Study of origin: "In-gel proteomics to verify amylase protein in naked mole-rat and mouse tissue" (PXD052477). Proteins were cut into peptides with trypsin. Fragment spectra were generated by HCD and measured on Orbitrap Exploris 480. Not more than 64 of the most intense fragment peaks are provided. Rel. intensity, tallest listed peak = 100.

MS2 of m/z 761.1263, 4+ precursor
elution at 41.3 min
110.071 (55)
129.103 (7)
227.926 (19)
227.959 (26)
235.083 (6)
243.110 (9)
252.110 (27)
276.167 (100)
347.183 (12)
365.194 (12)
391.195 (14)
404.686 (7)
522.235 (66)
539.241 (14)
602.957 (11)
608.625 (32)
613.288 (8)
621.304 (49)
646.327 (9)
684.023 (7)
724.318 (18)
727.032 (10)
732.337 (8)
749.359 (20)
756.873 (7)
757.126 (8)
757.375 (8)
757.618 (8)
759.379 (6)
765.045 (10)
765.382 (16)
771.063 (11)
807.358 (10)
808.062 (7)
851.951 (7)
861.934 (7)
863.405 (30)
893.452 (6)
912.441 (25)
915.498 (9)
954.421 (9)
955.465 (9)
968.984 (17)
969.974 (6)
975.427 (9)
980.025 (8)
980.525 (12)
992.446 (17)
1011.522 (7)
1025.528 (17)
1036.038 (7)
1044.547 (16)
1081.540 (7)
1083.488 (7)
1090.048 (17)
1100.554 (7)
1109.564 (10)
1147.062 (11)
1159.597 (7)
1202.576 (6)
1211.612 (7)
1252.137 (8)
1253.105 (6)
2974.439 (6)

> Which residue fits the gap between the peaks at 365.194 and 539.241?
The gap is 174.047, which matches cysteine (C) with propionamide, residue mass 174.046.

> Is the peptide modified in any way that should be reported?
Yes. Modification entry: propionamide on C4.

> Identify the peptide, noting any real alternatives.
HNLC(pam)GQTEEEKIRVDILENQVMDTR [fairly high, 90%]

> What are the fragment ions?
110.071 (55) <imm. H>
129.103 (7) <unassigned>
227.926 (19) <unassigned>
227.959 (26) <unassigned>
235.083 (6) <b2-NH3>
243.110 (9) <NQ internal>
252.110 (27) <b2>
276.167 (100) <y2>
347.183 (12) <b3-H2O>
365.194 (12) <b3>
391.195 (14) <y3>
404.686 (7) <unassigned>
522.235 (66) <y4>
539.241 (14) <b4>
602.957 (11) <unassigned>
608.625 (32) <b15+++>
613.288 (8) <unassigned>
621.304 (49) <y5>
646.327 (9) <b16+++>
684.023 (7) <b17+++>
724.318 (18) <b6>
727.032 (10) <b18+++>
732.337 (8) <y6-NH3>
749.359 (20) <y6>
756.873 (7) <p-NH3++++>
757.126 (8) <p-NH3++++ M+1>
757.375 (8) <p-NH3++++ M+2>
757.618 (8) <unassigned>
759.379 (6) <unassigned>
765.045 (10) <b19+++>
765.382 (16) <b19+++ M+1>
771.063 (11) <unassigned>
807.358 (10) <b7-H2O>
808.062 (7) <unassigned>
851.951 (7) <unassigned>
861.934 (7) <unassigned>
863.405 (30) <y7>
893.452 (6) <unassigned>
912.441 (25) <b15++>
915.498 (9) <y15++>
954.421 (9) <b8>
955.465 (9) <unassigned>
968.984 (17) <b16++>
969.974 (6) <unassigned>
975.427 (9) <y8-NH3>
980.025 (8) <y16++>
980.525 (12) <y16++ M+1>
992.446 (17) <y8>
1011.522 (7) <unassigned>
1025.528 (17) <b17++>
1036.038 (7) <y17-NH3++>
1044.547 (16) <y17++>
1081.540 (7) <b18-NH3++>
1083.488 (7) <unassigned>
1090.048 (17) <b18++>
1100.554 (7) <y18-NH3++>
1109.564 (10) <unassigned>
1147.062 (11) <b19++>
1159.597 (7) <y19++>
1202.576 (6) <b20-NH3++>
1211.612 (7) <unassigned>
1252.137 (8) <y21++>
1253.105 (6) <unassigned>
2974.439 (6) <unassigned>

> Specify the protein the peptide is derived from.
Glutathione S-transferase (LOC101705794, A0AAX6PK27, Heterocephalus glaber), residues 86 to 110.

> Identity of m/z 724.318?
The peak at m/z 724.318 comes from b6, that is, the first 6 residues (HNLCGQ), charge 1+.